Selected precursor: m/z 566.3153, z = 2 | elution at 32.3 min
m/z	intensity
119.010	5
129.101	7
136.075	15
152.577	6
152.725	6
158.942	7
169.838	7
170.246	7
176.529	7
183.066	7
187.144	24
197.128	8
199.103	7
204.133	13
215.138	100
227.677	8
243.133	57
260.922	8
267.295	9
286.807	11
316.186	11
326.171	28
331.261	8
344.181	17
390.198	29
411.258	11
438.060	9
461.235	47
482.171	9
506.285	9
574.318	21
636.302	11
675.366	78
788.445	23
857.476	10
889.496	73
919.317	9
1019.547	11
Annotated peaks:
215.138  a2
675.366  y7
889.496  y9
243.133  b2
461.235  y5
390.198  y4
326.171  b3-H2O
788.445  y8
574.318  y6
344.181  b3
204.133  y2
316.186  a3
129.101  y1-H2O
Sequence: LETITIAGEGK (0.99)
Monoisotopic mass: 1130.6183 Da
Protein's organism: Flavobacterium johnsoniae
Neutral mass: 1130.616 Da
Stretches of unproven order: L1-E2, G8-E9, G10-K11

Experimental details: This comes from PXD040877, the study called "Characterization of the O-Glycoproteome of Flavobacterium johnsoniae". Sample from Flavobacterium johnsoniae UW101. Experimental condition: strain: UW101; extract: SDS-PAGE gel bands, trypsin digest. Enzyme used for proteolysis: trypsin. Mass spectrometer used: Orbitrap Fusion Lumos.